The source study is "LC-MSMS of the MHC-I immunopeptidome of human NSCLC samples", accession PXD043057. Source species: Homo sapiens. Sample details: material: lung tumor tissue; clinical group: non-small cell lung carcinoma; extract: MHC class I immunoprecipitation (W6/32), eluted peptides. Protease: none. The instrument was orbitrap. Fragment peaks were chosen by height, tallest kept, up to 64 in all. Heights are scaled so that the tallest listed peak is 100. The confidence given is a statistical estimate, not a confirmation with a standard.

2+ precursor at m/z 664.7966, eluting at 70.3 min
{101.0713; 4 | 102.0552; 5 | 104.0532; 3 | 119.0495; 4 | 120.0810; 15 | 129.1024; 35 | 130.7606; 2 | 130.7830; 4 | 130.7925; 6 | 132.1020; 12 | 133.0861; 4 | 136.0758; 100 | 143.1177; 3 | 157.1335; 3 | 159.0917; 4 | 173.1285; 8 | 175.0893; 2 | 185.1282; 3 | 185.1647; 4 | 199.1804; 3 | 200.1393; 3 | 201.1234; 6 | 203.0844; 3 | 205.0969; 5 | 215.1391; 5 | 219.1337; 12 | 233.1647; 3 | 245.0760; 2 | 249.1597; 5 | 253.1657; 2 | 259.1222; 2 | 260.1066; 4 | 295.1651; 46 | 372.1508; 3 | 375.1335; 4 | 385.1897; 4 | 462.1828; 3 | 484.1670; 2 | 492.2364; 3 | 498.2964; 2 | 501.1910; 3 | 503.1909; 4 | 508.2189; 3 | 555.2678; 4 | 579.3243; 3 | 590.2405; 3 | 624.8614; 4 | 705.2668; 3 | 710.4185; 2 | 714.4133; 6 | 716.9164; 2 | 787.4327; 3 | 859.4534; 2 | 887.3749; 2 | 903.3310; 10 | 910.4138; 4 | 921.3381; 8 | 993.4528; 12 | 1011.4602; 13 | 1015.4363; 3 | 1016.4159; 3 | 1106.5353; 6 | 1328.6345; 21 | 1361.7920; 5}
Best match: AMMQQDESIYL (almost certain, 99%)
Molecular formula: C56H89N13O20S2
Calculated monoisotopic mass: 1327.5788 Da
Matched intensity: 50%
Cleavages seen: 7 of 10
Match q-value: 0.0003
From protein: Aryl hydrocarbon receptor (AHR, P35869)
Position in protein: 459-469
Taxon: Homo sapiens
Observed mass: 1327.579 Da
Peak assignments: y1 +L 132.10; y2 +Y 295.17; b2 +AM 203.08; b4 +MQ 462.18; b5 +Q 590.24; b6 +D 705.27; b8 +ES 921.34; b8-18 903.33; b9-18 1016.42; a2 175.09; internal-SI-28 173.13; internal-SI 201.12; internal-DE 245.08; internal-MQ 260.11; internal-QQD 372.15; internal-QQDE 501.19; internal-MQQD 503.19; immonium Q 101.07; immonium E 102.06; immonium M 104.05; immonium Y 136.08